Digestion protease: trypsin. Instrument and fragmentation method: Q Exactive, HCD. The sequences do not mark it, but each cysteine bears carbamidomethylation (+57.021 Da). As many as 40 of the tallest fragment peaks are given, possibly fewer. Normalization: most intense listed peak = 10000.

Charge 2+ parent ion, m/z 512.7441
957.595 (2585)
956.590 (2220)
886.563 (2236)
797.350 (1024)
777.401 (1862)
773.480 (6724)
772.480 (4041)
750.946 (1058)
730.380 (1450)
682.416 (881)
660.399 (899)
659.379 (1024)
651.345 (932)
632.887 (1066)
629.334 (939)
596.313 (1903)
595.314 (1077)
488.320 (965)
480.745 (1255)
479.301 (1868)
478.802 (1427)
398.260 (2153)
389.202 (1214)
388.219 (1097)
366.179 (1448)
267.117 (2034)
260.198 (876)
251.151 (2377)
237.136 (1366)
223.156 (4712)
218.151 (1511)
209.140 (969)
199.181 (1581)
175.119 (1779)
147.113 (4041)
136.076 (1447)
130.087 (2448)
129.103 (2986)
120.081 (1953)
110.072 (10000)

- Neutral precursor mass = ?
  From (m/z − 1.00728) × 2 we get 1023.474 Da.

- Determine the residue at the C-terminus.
  K, that is, lysine.

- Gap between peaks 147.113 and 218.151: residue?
  A difference of 71.038 is observed; it matches alanine (A), residue mass 71.037.

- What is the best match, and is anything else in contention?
  M(ox)FTTFYAK
Certainty: almost certain

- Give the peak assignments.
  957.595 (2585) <n/a>
956.590 (2220) <n/a>
886.563 (2236) <n/a>
797.350 (1024) <n/a>
777.401 (1862) <n/a>
773.480 (6724) <n/a>
772.480 (4041) <n/a>
750.946 (1058) <n/a>
730.380 (1450) <y6+>
682.416 (881) <n/a>
660.399 (899) <n/a>
659.379 (1024) <n/a>
651.345 (932) <n/a>
632.887 (1066) <n/a>
629.334 (939) <y5+>
596.313 (1903) <n/a>
595.314 (1077) <n/a>
488.320 (965) <n/a>
480.745 (1255) <p-CH4SO++>
479.301 (1868) <n/a>
478.802 (1427) <n/a>
398.260 (2153) <n/a>
389.202 (1214) <n/a>
388.219 (1097) <n/a>
366.179 (1448) <n/a>
267.117 (2034) <a2+>
260.198 (876) <n/a>
251.151 (2377) <n/a>
237.136 (1366) <n/a>
223.156 (4712) <n/a>
218.151 (1511) <y2+>
209.140 (969) <n/a>
199.181 (1581) <n/a>
175.119 (1779) <n/a>
147.113 (4041) <y1+>
136.076 (1447) <imm Y>
130.087 (2448) <y1-NH3+>
129.103 (2986) <y1-H2O+>
120.081 (1953) <imm F>
110.072 (10000) <n/a>

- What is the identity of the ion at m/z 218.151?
  Peak m/z 218.151 -> y2+: the last 2 residues (AK), charge 1+.

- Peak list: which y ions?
  y1, y2, y5 and y6.